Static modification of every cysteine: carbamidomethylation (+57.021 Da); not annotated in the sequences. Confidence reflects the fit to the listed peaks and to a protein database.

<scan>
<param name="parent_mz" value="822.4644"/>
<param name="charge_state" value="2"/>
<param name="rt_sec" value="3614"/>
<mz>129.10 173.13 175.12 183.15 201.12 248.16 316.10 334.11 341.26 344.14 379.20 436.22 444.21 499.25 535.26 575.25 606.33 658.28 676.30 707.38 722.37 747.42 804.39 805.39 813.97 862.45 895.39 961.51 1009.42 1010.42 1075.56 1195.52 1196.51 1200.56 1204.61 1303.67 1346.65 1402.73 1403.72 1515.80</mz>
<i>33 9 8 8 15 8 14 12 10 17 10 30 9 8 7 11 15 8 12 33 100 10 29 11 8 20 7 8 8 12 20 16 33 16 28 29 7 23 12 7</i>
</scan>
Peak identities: y1 +R = 175.12, y4 +TQM = 535.26, y6 +VL = 747.42, y7 +D = 862.45, y8 +V = 961.51, y9 +N = 1075.56, y10 +E = 1204.61, y11 +V = 1303.67, y12 +V = 1402.73, y13 +L = 1515.80, b3 +KLV = 341.26
First choice: KLVVENVDVLTQMR - 0.99
Modifications: none; Chemical formula: C71H126N20O22S; Theoretical neutral mass: 1642.9076 Da; Precursor mass error: +4.0 ppm; Intensity explained: 25%; Bond coverage: 10 of 13; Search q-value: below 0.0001; Source protein: Nck-associated protein 1 (Nckap1, P28660); Residues: 868-881; Taxon: Mus musculus

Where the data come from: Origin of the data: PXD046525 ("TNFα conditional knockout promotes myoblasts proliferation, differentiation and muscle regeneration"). This one is from Mus musculus. Sample details: material: primary myoblasts; genotype: floxed control (Tnf flox); time: 2 days differentiation; extract: cytoplasmic protein fraction. Cleaved with trypsin. MS/MS on Orbitrap Exploris 480, fragmentation by HCD.